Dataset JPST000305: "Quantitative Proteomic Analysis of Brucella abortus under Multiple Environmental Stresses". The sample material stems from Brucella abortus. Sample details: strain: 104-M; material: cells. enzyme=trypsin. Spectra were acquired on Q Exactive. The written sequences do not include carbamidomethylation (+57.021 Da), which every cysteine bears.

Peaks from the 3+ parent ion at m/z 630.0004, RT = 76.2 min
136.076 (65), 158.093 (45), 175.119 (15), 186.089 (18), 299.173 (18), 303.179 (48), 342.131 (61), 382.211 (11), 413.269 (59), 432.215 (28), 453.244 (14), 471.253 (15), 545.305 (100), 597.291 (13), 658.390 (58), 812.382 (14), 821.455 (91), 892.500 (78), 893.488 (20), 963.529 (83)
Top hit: NALTAPEDIAAYLIEQR
Probability: 0.99
Mods: none
Monoisotopic mass: 1886.9738 Da
Mass error: +3.0 ppm
Share of listed intensity explained: 91%
Bond coverage: 12 of 16
Protein: Oxidoreductase, FAD-binding (BruAb1_0429, Q57EV9)
Location: 18-34
Species: Brucella abortus
Observed mass: 1886.979 Da
Fragment annotation:
545.305 y4
821.455 y6
963.529 y8
892.500 y7
136.076 immonium Y
342.131 internal PED
658.390 y5
303.179 y2
158.093 a2
432.215 y3
299.173 b3
186.089 b2
471.253 b5
175.119 y1
812.382 b8
453.244 b5-H2O
597.291 internal PEDIAA
382.211 b4-H2O